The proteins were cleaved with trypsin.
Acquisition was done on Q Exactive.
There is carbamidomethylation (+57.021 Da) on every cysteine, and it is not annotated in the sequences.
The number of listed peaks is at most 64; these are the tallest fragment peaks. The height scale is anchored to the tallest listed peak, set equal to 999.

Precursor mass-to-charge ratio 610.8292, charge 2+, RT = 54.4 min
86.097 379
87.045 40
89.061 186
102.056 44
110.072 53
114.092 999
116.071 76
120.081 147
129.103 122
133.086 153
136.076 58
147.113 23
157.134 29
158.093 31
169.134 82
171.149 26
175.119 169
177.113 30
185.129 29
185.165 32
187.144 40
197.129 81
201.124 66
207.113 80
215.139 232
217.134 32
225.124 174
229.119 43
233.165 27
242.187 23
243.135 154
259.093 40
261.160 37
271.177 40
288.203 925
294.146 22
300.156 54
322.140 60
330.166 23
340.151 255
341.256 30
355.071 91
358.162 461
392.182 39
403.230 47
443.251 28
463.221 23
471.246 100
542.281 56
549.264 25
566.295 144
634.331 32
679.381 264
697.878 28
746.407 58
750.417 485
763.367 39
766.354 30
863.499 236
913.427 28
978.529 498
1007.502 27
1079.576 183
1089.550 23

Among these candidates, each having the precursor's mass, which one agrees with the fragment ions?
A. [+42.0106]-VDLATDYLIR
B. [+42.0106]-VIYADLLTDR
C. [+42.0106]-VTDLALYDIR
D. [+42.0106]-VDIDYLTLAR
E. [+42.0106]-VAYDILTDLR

[+42.0106]-VTDLALYDIR (C).

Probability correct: 0.90
Annotated peaks:
immonium L/I 86.097
a1 114.092
immonium Y 136.076
int(LA-CO) 157.134
y1-NH3 158.093
y1 175.119
int(LA) 185.129
int(DL-CO) 201.124
a2 215.139
b2-H2O 225.124
int(DL) 229.119
b2 243.135
y2-NH3 271.177
y2 288.203
int(DLA) 300.156
a3 330.166
b3-H2O 340.151
b3 358.162
int(LYD) 392.182
y3 403.230
a4 443.251
int(ALYD) 463.221
b4 471.246
b5 542.281
y4-NH3 549.264
y4 566.295
y5 679.381
y6 750.417
y7 863.499
y8 978.529
y9 1079.576